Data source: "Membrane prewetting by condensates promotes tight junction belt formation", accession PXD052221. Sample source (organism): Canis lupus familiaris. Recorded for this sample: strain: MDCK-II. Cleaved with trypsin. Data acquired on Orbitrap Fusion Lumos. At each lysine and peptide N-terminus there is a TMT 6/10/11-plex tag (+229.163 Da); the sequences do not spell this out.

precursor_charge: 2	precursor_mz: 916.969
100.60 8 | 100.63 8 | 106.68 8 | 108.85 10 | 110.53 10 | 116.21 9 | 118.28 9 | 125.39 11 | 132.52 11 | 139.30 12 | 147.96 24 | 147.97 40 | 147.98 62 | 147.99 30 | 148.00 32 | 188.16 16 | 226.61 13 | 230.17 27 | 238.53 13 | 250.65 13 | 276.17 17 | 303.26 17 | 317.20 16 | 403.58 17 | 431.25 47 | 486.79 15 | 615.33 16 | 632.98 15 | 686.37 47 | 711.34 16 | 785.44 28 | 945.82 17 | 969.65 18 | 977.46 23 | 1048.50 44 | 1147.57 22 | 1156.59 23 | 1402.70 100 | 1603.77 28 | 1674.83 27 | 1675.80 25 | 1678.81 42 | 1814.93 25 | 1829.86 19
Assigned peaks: 276.17 = y2, 977.46 = y10, 1048.50 = y11, 1147.57 = y12, 1402.70 = y15, 317.20 = b1, 431.25 = b2, 615.33 = b4, 686.37 = b5, 785.44 = b6, 1156.59 = b10, 230.17 = tag ion
ID: SNPSAVAGNEVSGASTR
Estimated confidence: confident
PTMs: only the fixed ones
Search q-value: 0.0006
Precursor neutral mass: 1831.923 Da
Stretches of unproven order: P3-S4, G8-E10, V11-S15, T16-R17